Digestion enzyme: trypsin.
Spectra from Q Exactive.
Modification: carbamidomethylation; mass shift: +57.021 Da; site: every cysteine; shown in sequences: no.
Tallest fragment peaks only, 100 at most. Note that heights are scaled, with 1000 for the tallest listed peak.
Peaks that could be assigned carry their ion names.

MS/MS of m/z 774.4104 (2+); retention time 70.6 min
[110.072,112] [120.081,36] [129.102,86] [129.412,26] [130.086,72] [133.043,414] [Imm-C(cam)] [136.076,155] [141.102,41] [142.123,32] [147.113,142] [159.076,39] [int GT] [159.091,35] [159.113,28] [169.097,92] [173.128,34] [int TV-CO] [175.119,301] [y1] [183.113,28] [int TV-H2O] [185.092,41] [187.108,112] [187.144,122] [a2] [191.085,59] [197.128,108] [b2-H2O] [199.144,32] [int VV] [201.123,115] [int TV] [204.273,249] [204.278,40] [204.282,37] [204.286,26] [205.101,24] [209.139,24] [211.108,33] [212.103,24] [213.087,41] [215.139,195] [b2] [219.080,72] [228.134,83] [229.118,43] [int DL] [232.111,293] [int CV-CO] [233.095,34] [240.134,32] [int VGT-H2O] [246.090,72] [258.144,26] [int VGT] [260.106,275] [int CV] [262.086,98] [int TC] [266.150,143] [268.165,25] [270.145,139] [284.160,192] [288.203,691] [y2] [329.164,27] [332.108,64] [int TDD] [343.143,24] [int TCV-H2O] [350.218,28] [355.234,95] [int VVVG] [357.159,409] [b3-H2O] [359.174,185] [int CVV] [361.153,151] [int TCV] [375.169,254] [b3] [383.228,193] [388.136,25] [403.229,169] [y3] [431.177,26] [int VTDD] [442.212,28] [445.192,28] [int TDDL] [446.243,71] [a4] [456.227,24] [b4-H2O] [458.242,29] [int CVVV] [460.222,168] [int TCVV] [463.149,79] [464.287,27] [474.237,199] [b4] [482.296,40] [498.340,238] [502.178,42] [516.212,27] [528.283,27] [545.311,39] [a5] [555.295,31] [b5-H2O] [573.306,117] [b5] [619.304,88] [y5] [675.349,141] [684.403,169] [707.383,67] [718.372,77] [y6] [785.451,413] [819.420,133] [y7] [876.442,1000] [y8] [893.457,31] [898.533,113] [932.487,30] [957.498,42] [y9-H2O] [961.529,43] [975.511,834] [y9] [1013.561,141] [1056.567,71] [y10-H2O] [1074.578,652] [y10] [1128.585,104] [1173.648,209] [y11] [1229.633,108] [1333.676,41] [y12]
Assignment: LTCVVVGTVTDDLR (prob. 0.99)
Modified residues: only the fixed ones | Monoisotopic mass: 1546.8025 Da | Intensity explained: 64% | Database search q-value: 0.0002 | Observed mass: 1546.806 Da